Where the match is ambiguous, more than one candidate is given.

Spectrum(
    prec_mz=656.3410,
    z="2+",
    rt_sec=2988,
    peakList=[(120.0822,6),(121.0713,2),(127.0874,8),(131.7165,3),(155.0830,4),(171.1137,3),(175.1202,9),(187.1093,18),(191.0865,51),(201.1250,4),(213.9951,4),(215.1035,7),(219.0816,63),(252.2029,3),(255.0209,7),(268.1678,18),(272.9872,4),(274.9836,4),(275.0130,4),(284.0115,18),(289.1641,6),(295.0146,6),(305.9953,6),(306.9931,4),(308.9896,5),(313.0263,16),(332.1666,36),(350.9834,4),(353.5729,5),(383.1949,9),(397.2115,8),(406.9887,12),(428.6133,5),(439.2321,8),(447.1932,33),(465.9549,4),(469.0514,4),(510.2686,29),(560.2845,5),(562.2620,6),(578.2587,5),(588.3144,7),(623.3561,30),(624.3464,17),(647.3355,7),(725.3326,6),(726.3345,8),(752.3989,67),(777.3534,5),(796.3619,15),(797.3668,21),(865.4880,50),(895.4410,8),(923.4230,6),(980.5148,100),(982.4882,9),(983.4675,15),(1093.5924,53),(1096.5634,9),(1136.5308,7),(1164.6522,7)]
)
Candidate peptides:
* M(+15.99)ALDIEIATYR: 0.90
PTMs: oxidation on M1
Formula: C57H94N14O19S
Error: +10.2 ppm
Observed mass: 1310.667 Da
Order not shown by the fragments: T9-Y10
Ion assignments:
- y8, 980.5148
- y6, 752.3989
- b2, 219.0816
- y9, 1093.5924
- a2, 191.0865
- y7, 865.4880
- b3, 332.1666
- b4, 447.1932
- y5, 623.3561
- y4, 510.2686
- b3-CH4SO, 268.1678
- b4-CH4SO, 383.1949
- y1, 175.1202
- y3, 439.2321
- y10, 1164.6522
- parent-H2O²⁺, 647.3355
- b5, 560.2845
- b2-CH4SO, 155.0830

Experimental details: The material is from Homo sapiens. Fragmentation technique: HCD.